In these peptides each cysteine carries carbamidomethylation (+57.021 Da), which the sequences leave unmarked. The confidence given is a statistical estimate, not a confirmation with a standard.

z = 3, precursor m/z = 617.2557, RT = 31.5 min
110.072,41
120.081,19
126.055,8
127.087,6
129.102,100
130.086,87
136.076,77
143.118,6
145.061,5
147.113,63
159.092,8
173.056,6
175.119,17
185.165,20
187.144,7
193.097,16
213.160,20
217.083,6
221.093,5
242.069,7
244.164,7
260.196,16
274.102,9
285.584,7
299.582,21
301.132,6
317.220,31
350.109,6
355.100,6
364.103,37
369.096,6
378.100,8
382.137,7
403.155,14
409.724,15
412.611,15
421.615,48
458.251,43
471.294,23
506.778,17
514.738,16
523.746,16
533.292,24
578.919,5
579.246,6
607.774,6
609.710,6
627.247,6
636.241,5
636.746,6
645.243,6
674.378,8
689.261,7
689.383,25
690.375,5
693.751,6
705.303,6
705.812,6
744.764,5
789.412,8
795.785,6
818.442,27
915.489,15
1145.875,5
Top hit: DGSYHEDVGYGVSEGLK and a calcium ion in place of two protons (+37.947 Da), position not fixed by the fragments
Estimated confidence: 90%
Lower-ranked matches: none found
From protein: DNA repair protein RAD52 homolog (RAD52, P43351)
Neutral mass: 1848.745 Da
Fragment ions:
110.072,immonium H
129.102,y1-H2O
130.086,y1-NH3
136.076,immonium Y
145.061,int GS
147.113,y1
193.097,int GY-CO
217.083,int SE
221.093,int GY
260.196,y2
274.102,int SEG
299.582,b5²⁺
301.132,int YH
317.220,y3
355.100,b6-H2O²⁺
364.103,b6²⁺
382.137,int HED
412.611,b7-H2O²⁺
421.615,b7²⁺
533.292,y5
609.710,b11²⁺
689.383,y7
693.751,b13-H2O²⁺
795.785,b15²⁺

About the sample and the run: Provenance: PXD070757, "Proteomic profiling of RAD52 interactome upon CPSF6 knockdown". The sample was prepared from Homo sapiens. The proteins underwent trypsin digestion. How were the spectra acquired? On Q Exactive, using HCD.